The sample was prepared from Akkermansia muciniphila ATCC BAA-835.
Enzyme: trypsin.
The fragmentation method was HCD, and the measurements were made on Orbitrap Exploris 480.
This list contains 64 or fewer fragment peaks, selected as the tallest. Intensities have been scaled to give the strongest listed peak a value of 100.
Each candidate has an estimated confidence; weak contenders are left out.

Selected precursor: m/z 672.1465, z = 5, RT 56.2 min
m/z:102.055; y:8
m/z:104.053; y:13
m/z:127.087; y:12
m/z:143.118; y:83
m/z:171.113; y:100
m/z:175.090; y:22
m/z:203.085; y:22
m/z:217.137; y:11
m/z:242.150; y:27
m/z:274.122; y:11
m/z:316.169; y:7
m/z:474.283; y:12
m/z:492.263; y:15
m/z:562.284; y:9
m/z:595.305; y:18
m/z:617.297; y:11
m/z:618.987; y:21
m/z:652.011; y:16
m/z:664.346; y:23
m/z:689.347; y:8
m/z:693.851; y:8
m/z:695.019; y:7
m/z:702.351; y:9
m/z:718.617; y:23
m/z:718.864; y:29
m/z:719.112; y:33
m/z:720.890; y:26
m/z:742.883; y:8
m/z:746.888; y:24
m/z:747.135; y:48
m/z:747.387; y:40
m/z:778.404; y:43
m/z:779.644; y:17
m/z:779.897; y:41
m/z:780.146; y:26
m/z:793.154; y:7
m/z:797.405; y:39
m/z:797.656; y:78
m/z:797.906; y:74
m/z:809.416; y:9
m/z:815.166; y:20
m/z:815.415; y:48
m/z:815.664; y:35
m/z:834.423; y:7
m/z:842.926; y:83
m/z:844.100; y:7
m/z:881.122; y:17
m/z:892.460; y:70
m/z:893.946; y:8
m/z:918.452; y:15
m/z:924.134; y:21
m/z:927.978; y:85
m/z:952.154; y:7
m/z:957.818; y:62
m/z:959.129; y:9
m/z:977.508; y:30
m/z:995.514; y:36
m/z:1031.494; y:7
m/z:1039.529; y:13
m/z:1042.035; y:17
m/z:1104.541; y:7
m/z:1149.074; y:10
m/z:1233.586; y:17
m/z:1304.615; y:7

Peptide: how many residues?
Peptide length = 29 residues.

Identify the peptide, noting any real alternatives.
1. VAAMLTELCKDVEVAVEDISKETRHDLWR (0.99)

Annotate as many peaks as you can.
imm. E 102.055; imm. M 104.053; a2 143.118; b2 171.113; internal-AM-28 175.090; internal-AM 203.085; b3 242.150; internal-AAM 274.122; internal-AML 316.169; y3 474.283; y7^2+ 492.263; y13^3+ 562.284; y14^3+ 595.305; y15^3+ 618.987; y16^3+ 652.011; y10^2+ 664.346; y17^3+ 695.019; b13^2+ 702.351; y11^2+ 720.890; b14-18^2+ 742.883; y12^2+ 778.404; y13^2+ 842.926; y22^3+ 881.122; y14^2+ 892.460; y23^3+ 924.134; y15^2+ 927.978; y24^3+ 957.818; y16^2+ 977.508; y25^3+ 995.514; y17^2+ 1042.035; y19^2+ 1149.074

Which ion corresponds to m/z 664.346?
The signal at m/z 664.346 is annotated y10^2+: the last 10 residues (SKETRHDLWR), charge 2+.

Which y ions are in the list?
y3, y7, y10, y11, y12, y13, y14, y15, y16, y17, y19, y22, y23, y24 and y25.